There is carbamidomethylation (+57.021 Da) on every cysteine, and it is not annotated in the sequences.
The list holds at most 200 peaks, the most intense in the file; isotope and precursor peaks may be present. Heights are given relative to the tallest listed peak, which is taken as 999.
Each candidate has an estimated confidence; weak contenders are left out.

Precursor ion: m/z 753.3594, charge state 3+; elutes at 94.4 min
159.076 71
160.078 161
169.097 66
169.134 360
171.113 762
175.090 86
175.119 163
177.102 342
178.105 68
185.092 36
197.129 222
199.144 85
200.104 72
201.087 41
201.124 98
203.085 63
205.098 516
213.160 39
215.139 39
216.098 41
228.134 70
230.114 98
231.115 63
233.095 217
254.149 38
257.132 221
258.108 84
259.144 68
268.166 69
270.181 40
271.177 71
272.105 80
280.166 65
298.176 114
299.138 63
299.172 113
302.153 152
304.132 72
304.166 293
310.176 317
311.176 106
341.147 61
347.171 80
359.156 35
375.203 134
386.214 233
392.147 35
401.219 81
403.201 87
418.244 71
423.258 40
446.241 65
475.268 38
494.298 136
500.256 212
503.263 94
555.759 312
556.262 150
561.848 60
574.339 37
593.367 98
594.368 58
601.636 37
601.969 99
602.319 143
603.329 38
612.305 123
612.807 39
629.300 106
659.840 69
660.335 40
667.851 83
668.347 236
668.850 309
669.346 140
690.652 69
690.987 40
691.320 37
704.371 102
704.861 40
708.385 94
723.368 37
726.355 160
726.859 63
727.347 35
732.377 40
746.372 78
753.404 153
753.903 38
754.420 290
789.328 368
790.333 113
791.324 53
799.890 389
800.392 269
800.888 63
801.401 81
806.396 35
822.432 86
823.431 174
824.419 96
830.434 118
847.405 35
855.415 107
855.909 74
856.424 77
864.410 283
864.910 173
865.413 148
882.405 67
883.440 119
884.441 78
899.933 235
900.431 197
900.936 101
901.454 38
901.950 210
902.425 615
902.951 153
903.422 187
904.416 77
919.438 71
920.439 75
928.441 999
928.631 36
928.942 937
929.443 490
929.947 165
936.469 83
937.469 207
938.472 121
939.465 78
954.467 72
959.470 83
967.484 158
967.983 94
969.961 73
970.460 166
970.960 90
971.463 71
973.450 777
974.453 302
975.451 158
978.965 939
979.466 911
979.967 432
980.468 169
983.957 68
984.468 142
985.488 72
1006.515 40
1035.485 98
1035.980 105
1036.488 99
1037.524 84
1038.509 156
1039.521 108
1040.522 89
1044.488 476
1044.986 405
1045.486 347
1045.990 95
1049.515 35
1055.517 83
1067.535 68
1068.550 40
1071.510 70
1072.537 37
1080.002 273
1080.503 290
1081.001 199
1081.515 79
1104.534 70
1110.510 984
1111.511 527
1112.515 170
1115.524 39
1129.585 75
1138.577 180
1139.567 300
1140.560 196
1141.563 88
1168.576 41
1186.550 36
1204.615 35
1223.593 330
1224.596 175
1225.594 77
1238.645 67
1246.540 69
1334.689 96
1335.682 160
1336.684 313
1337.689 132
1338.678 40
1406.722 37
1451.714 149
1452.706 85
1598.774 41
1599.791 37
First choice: VAMTGAEFDLLHALCENPNR - very strong, 99%
Mods: only the fixed ones
Formula: C96H152N28O31S2
Bond coverage: 17 of 19
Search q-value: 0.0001
Ion assignments:
159.076: internal TG
171.113: b2
175.090: internal AM-CO
175.119: y1
201.087: internal AE
203.085: internal AM
230.114: internal TGA
233.095: internal MT
258.108: internal GAE
302.153: b3
304.132: internal AMT
341.147: internal ENP
359.156: internal TGAE
375.203: a4
386.214: y3
392.147: internal EFD
403.201: b4
500.256: y4
555.759: y9++
556.262: y9++ isotope
612.305: y10++
612.807: y10++ isotope
629.300: y5
659.840: y11-H2O++
668.850: y11++
669.346: y11++ isotope
726.355: y12++
726.859: y12++ isotope
789.328: y6
790.333: y6 isotope
799.890: y13++
800.392: y13++ isotope
800.888: y13++ 2nd isotope
855.415: y14-H2O++
864.410: y14++
864.910: y14++ isotope
865.413: y14++ 2nd isotope
899.933: y15++
900.431: y15++ isotope
900.936: y15++ 2nd isotope
919.438: y16-H2O++
928.441: y16++
928.942: y16++ isotope
929.443: y16++ 2nd isotope
929.947: y16++ 3rd isotope
969.961: y17-H2O++
970.460: y17-NH3++
970.960: y17-NH3++ isotope
971.463: y17-NH3++ 2nd isotope
973.450: y8
974.453: y8 isotope
975.451: y8 2nd isotope
978.965: y17++
979.466: y17++ isotope
979.967: y17++ 2nd isotope
980.468: y17++ 3rd isotope
1035.485: b10
1036.488: b10 isotope
1044.488: y18++
1044.986: y18++ isotope
1045.486: y18++ 2nd isotope
1045.990: y18++ 3rd isotope
1080.002: y19++
1080.503: y19++ isotope
1081.001: y19++ 2nd isotope
1110.510: y9
1111.511: y9 isotope
1112.515: y9 2nd isotope
1223.593: y10
1224.596: y10 isotope
1225.594: y10 2nd isotope
1336.684: y11
1337.689: y11 isotope
1451.714: y12
1452.706: y12 isotope
1598.774: y13

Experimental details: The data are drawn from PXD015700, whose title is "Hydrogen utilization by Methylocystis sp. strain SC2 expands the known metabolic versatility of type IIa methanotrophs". Sample species: Methylocystis hydrogenophila. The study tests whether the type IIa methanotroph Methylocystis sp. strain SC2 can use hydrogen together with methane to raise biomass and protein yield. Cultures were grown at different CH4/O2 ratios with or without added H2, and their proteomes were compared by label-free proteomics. Sample conditions: strain: SC2; material: cells. For digestion, trypsin was used. Spectrometer: Q Exactive.